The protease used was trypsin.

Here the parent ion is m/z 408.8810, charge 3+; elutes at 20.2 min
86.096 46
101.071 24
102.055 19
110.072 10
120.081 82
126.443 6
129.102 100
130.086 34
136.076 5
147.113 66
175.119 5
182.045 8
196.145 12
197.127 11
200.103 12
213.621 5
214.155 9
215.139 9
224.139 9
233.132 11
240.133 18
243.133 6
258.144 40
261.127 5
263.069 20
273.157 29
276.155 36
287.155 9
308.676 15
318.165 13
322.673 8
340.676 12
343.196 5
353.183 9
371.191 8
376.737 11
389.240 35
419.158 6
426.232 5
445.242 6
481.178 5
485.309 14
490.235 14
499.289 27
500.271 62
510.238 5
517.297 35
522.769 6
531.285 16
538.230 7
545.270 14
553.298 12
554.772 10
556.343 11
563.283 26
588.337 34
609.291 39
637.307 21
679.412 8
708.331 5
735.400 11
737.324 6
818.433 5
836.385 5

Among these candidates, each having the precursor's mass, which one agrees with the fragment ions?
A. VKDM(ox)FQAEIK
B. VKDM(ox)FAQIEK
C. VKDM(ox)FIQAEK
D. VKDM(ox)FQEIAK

The answer is B. Matched fragment ions of the b and y series: 9 for A, 12 for B, 8 for C and 7 for D.

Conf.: secure
Explained peaks: y1-H2O at 129.10; imm(F) at 120.08; y1 at 147.11; y4-NH3 at 500.27; imm(L/I) at 86.10; y2-H2O at 258.14; y2 at 276.16; y4 at 517.30; y3 at 389.24; y1-NH3 at 130.09; y5 at 588.34; y4-H2O at 499.29; y9++ at 563.28; imm(Q) at 101.07; b5 at 637.31; int DM(ox) at 263.07; imm(E) at 102.06; y9-CH4SO++ at 531.29; b4 at 490.24; int AQ at 200.10; y6 at 735.40; y9-NH3++ at 554.77; int IE-CO at 215.14; int QIE-H2O at 353.18; int QIE at 371.19; int KDM(ox)F at 538.23; int IE at 243.13; b4-CH4SO at 426.23; int DM(ox)FA at 481.18; b7 at 836.39; b6 at 708.33; b3 at 343.20